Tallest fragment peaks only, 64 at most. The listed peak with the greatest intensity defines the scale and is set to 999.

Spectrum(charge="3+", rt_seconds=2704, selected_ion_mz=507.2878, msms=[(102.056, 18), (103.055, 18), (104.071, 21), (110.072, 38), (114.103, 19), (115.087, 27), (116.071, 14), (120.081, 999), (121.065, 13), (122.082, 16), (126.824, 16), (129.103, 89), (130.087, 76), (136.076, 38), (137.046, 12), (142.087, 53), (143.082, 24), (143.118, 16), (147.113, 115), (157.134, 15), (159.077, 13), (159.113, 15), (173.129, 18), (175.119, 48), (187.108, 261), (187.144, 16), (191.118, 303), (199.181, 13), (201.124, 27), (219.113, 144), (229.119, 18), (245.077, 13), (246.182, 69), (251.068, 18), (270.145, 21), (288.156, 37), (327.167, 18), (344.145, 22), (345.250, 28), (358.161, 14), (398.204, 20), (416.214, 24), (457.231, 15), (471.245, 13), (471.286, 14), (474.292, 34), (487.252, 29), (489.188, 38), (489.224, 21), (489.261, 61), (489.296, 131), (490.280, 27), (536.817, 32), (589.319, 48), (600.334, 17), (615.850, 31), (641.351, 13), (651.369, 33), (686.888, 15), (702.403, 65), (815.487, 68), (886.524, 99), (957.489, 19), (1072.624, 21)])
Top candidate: FAAGTK[Carboxymethyl]ALLDEVVK 75%
Fragment matches: 147.113 [y1 +K], 246.182 [y2 +V], 345.250 [y3 +V], 173.129 [y3 2+], 474.292 [y4 +E], 589.319 [y5 +D], 702.403 [y6 +L], 815.487 [y7 +L], 886.524 [y8 +A], 1072.624 [y9 +K[Carboxymethyl]], 536.817 [y9 2+], 615.850 [y11 2+ +GT], 651.369 [y12 2+ +A], 686.888 [y13 2+ +A], 219.113 [b2 +FA], 129.103 [y1-H2O], 130.087 [y1-NH3], 191.118 [a2], 115.087 [AA-CO internal], 143.082 [AA internal], 159.077 [GT internal], 201.124 [LD-CO internal], 229.119 [LD internal], 245.077 [DE internal], 270.145 [TK[Carboxymethyl]-H2O internal], 288.156 [TK[Carboxymethyl] internal], 344.145 [DEV internal], 358.161 [LDE internal], 416.214 [AGTK[Carboxymethyl] internal], 457.231 [LDEV internal], 471.245 [LLDE internal], 102.056 [imm(E)], 120.081 [imm(F)]

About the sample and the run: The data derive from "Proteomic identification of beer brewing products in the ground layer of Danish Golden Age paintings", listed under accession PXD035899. Palaeoproteomic analysis of the ground layer of canvas paintings from the Danish Golden Age, to identify the protein-based materials used. Samples from ten paintings were digested and measured by LC-MS/MS alongside laboratory blanks, and the data were also processed with a metabolomics workflow. Proteins were cut into peptides with trypsin. Mass spectrometer: Q Exactive HF. Fragmentation method: HCD.